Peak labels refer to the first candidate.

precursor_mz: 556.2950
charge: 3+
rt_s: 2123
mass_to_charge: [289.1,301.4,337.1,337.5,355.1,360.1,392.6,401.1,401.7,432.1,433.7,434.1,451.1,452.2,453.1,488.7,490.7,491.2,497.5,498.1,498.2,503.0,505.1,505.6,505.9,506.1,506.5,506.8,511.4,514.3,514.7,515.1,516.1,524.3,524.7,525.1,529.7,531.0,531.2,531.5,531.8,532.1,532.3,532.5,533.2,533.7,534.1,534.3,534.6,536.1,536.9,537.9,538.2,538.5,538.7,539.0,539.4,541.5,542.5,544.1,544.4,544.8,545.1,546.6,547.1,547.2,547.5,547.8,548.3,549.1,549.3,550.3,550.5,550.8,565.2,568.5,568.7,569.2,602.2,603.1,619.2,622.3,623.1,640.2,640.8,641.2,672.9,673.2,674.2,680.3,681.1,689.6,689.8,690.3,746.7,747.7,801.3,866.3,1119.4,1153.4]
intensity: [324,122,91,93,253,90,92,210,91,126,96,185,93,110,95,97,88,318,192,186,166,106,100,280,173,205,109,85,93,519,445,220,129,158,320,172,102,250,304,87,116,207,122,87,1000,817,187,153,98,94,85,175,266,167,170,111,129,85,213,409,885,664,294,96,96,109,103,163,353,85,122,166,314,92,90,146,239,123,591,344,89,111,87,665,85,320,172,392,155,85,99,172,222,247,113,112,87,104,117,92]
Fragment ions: 289.1 = y2, 531.2 = y3, 602.2 = y4, 673.2 = y5, 337.1 = y5++, 801.3 = y6, 401.1 = y6++, 514.3 = y8++, 452.2 = b1, 640.2 = b3, 866.3 = b5, 433.7 = b5++, 533.2 = b7++, 568.7 = b8++, 689.8 = b9++, 622.3 = b3-H2O, 550.5 = precursor-H2O+++, 674.2 = y5 M+1
Best match: [TMTpro]-FSTPEQAAK[Glutaryl]NR
Certainty: 90%
PTMs: a TMTpro tag on the N-terminus and glutarylation on K9 | Molecular formula: C66[13C]7H116N18[15N]2O24 | Monoisotopic mass: 1665.8647 Da | Intensity explained: 27% | Bond coverage: 7 of 10 | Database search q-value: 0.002 | From protein: Heterogeneous nuclear ribonucleoprotein L (HNRNPL, P14866) | Position in protein: 485-495 | Protein's organism: Homo sapiens

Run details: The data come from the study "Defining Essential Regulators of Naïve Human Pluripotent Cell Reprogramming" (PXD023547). The sample was prepared from Homo sapiens. The study identifies regulators of human primed-to-naïve pluripotent stem cell reprogramming using a genome-wide CRISPR screen. The mass spectrometry part uses qPLEX-RIME to compare chromatin-bound interactors of the PRC1.3 subunit PCGF3 in primed cells, primed cells after 48 hours in 5i/L/A reprogramming medium, naïve cells and primed cells lacking PCGF3/5, multiplexed with TMT 16-plex. For digestion, trypsin was used. Acquisition details: instrument Orbitrap Fusion Lumos, fragmentation CID. Fragment masses are of low resolution, good to about 0.5 m/z.